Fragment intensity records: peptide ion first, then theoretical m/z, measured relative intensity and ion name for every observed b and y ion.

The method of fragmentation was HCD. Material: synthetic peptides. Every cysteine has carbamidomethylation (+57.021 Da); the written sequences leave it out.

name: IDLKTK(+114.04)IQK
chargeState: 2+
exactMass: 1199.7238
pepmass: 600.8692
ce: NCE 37
Peak | ProductMz | RelativeIntensity | Annotation
:--- | :--- | :--- | :---
1 | 147.113 | 490 | y1
2 | 229.118 | 699 | b2
3 | 275.171 | 210 | y2
4 | 388.255 | 260 | y3
5 | 430.272 | 310 | y6^2+
6 | 486.814 | 180 | y7^2+
7 | 544.327 | 200 | y8^2+
8 | 630.393 | 260 | y4
9 | 731.441 | 999 | y5
10 | 813.483 | 240 | b6
11 | 859.536 | 380 | y6
12 | 972.620 | 160 | y7
13 | 1087.647 | 170 | y8

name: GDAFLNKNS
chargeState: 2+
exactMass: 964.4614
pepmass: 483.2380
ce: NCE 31
Peak | ProductMz | RelativeIntensity | Annotation
:--- | :--- | :--- | :---
1 | 106.050 | 210 | y1
2 | 173.056 | 599 | b2
3 | 220.093 | 130 | y2
4 | 244.093 | 999 | b3
5 | 288.161 | 80 | y5^2+
6 | 348.188 | 440 | y3
7 | 391.161 | 140 | b4
8 | 462.231 | 719 | y4
9 | 575.315 | 819 | y5
10 | 722.383 | 400 | y6
11 | 793.420 | 180 | y7
12 | 860.426 | 110 | b8

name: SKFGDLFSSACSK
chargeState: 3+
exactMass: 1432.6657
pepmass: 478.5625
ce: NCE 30
Peak | ProductMz | RelativeIntensity | Annotation
:--- | :--- | :--- | :---
1 | 147.113 | 100 | y1
2 | 216.134 | 140 | b2
3 | 234.145 | 140 | y2
4 | 268.129 | 20 | b5^2+
5 | 276.626 | 20 | y5^2+
6 | 363.203 | 40 | b3
7 | 394.175 | 250 | y3
8 | 420.224 | 30 | b4
9 | 441.721 | 30 | b8^2+
10 | 465.213 | 290 | y4
11 | 535.251 | 230 | b5
12 | 552.245 | 460 | y5
13 | 639.277 | 999 | y6
14 | 648.335 | 400 | b6
15 | 786.345 | 110 | y7
16 | 795.404 | 50 | b7

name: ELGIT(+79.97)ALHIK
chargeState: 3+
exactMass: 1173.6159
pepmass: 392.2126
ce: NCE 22
Peak | ProductMz | RelativeIntensity | Annotation
:--- | :--- | :--- | :---
1 | 147.113 | 70 | y1
2 | 243.134 | 50 | b2
3 | 255.674 | 20 | y4^2+
4 | 260.197 | 90 | y2
5 | 291.192 | 80 | y5^2+
6 | 381.699 | 190 | y6^2+
7 | 397.256 | 70 | y3
8 | 438.241 | 80 | y7^2+
9 | 466.752 | 999 | y8^2+
10 | 510.340 | 120 | y4
11 | 523.294 | 50 | y9^2+
12 | 581.377 | 110 | y5
13 | 762.391 | 110 | y6

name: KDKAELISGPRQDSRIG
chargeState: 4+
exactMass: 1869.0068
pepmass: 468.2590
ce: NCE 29
Peak | ProductMz | RelativeIntensity | Annotation
:--- | :--- | :--- | :---
1 | 244.129 | 10 | b2
2 | 343.198 | 40 | b6^2+
3 | 399.740 | 20 | b7^2+
4 | 432.257 | 90 | y4
5 | 464.752 | 60 | y8^2+
6 | 493.262 | 130 | y9^2+
7 | 536.778 | 999 | y10^2+
8 | 542.969 | 10 | y15^3+
9 | 572.304 | 30 | b5
10 | 581.311 | 70 | y16^3+
11 | 593.320 | 290 | y11^2+
12 | 649.862 | 80 | y12^2+
13 | 685.388 | 80 | b6
14 | 714.384 | 20 | y13^2+
15 | 749.902 | 20 | y14^2+

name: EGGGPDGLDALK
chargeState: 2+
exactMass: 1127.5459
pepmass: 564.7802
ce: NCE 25
Peak | ProductMz | RelativeIntensity | Annotation
:--- | :--- | :--- | :---
1 | 147.113 | 300 | y1
2 | 187.071 | 50 | b2
3 | 244.093 | 30 | b3
4 | 260.197 | 150 | y2
5 | 301.114 | 60 | b4
6 | 331.234 | 140 | y3
7 | 414.727 | 999 | y8^2+
8 | 443.237 | 300 | y9^2+
9 | 446.261 | 300 | y4
10 | 471.748 | 160 | y10^2+
11 | 500.259 | 70 | y11^2+
12 | 513.194 | 20 | b6
13 | 559.345 | 110 | y5
14 | 616.366 | 490 | y6
15 | 731.393 | 140 | y7
16 | 828.446 | 310 | y8
17 | 885.468 | 70 | y9
18 | 942.489 | 80 | y10
19 | 982.448 | 10 | b11
20 | 999.511 | 20 | y11

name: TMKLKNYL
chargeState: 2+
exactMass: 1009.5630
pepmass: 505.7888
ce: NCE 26
Peak | ProductMz | RelativeIntensity | Annotation
:--- | :--- | :--- | :---
1 | 132.102 | 140 | y1
2 | 233.095 | 340 | b2
3 | 295.165 | 190 | y2
4 | 389.745 | 509 | y6^2+
5 | 409.208 | 60 | y3
6 | 440.241 | 470 | b7^2+
7 | 455.265 | 200 | y7^2+
8 | 474.274 | 230 | b4
9 | 537.303 | 210 | y4
10 | 602.369 | 120 | b5
11 | 650.387 | 430 | y5
12 | 716.412 | 140 | b6
13 | 778.482 | 999 | y6
14 | 879.476 | 120 | b7
15 | 909.523 | 50 | y7

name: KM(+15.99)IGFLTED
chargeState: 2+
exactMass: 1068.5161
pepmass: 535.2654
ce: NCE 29
Peak | ProductMz | RelativeIntensity | Annotation
:--- | :--- | :--- | :---
1 | 134.045 | 491 | y1
2 | 263.087 | 491 | y2
3 | 276.138 | 135 | b2
4 | 353.701 | 34 | b6^2+
5 | 364.135 | 457 | y3
6 | 389.222 | 254 | b3
7 | 404.225 | 203 | b7^2+
8 | 446.243 | 135 | b4
9 | 468.747 | 34 | b8^2+
10 | 477.219 | 119 | y4
11 | 593.312 | 694 | b5
12 | 681.309 | 17 | y6
13 | 706.396 | 999 | b6
14 | 794.393 | 34 | y7
15 | 807.443 | 745 | b7
16 | 936.486 | 152 | b8

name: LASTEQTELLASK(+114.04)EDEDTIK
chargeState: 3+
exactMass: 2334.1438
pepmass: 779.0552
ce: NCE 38
Peak | ProductMz | RelativeIntensity | Annotation
:--- | :--- | :--- | :---
1 | 147.113 | 460 | y1
2 | 185.128 | 919 | b2
3 | 260.197 | 200 | y2
4 | 272.160 | 170 | b3
5 | 361.245 | 310 | y3
6 | 476.271 | 260 | y4
7 | 502.251 | 60 | b5
8 | 546.264 | 70 | y8^2+
9 | 589.780 | 50 | y9^2+
10 | 605.314 | 400 | y5
11 | 625.299 | 60 | y10^2+
12 | 720.341 | 559 | y6
13 | 849.384 | 749 | y7
14 | 860.400 | 100 | b8
15 | 1091.521 | 300 | y8
16 | 1178.554 | 789 | y9
17 | 1249.591 | 999 | y10
18 | 1362.675 | 440 | y11
19 | 1475.759 | 190 | y12
20 | 1604.801 | 110 | y13
21 | 1705.849 | 60 | y14

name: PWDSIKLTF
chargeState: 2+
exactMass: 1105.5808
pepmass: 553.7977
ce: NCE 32
Peak | ProductMz | RelativeIntensity | Annotation
:--- | :--- | :--- | :---
1 | 166.086 | 999 | y1
2 | 267.134 | 829 | y2
3 | 284.139 | 929 | b2
4 | 399.166 | 589 | b3
5 | 471.258 | 330 | b8^2+
6 | 486.198 | 470 | b4
7 | 508.313 | 549 | y4
8 | 599.282 | 390 | b5
9 | 823.456 | 609 | y7
10 | 1009.535 | 589 | y8

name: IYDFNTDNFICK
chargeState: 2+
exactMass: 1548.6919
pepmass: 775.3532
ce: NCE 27
Peak | ProductMz | RelativeIntensity | Annotation
:--- | :--- | :--- | :---
1 | 147.113 | 80 | y1
2 | 277.155 | 340 | b2
3 | 307.143 | 390 | y2
4 | 392.182 | 500 | b3
5 | 420.228 | 130 | y3
6 | 506.232 | 10 | y8^2+
7 | 539.250 | 40 | b4
8 | 567.296 | 80 | y4
9 | 579.766 | 30 | y9^2+
10 | 637.280 | 20 | y10^2+
11 | 653.293 | 40 | b5
12 | 681.339 | 160 | y5
13 | 718.811 | 80 | y11^2+
14 | 754.341 | 10 | b6
15 | 796.366 | 210 | y6
16 | 869.368 | 20 | b7
17 | 897.413 | 340 | y7
18 | 983.411 | 20 | b8
19 | 1011.456 | 490 | y8
20 | 1130.479 | 40 | b9
21 | 1158.525 | 390 | y9
22 | 1243.563 | 10 | b10
23 | 1273.552 | 999 | y10
24 | 1436.615 | 180 | y11